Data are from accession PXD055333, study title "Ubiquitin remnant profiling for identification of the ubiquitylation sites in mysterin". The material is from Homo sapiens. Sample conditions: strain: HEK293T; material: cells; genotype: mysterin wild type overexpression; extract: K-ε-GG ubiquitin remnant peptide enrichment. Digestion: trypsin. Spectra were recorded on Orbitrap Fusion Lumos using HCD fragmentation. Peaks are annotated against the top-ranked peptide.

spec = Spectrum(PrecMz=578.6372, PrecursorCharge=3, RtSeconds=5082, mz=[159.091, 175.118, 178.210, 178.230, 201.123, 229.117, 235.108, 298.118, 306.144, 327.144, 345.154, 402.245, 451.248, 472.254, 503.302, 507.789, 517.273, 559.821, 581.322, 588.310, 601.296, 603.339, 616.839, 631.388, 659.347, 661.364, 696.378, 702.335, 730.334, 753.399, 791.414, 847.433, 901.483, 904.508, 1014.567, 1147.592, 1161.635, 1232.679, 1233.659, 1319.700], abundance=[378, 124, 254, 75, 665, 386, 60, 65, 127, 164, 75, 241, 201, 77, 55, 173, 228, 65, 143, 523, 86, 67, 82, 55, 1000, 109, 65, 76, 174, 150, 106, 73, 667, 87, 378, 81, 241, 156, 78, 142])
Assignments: immonium W = 159.091, a2 = 201.123, b2 = 229.117, y8(2+) = 451.248, y9(2+) = 507.789, y10(2+) = 581.322, y11(2+) = 616.839, b6-18 = 702.335, y13(2+) = 753.399, y8 = 901.483, y9 = 1014.567, y10 = 1161.635, y11 = 1232.679, y12 = 1319.700
First choice: VEWSAFLEAADNLRL
P(correct): 55%
Also possible: none of these 45%
Precursor neutral mass: 1732.890 Da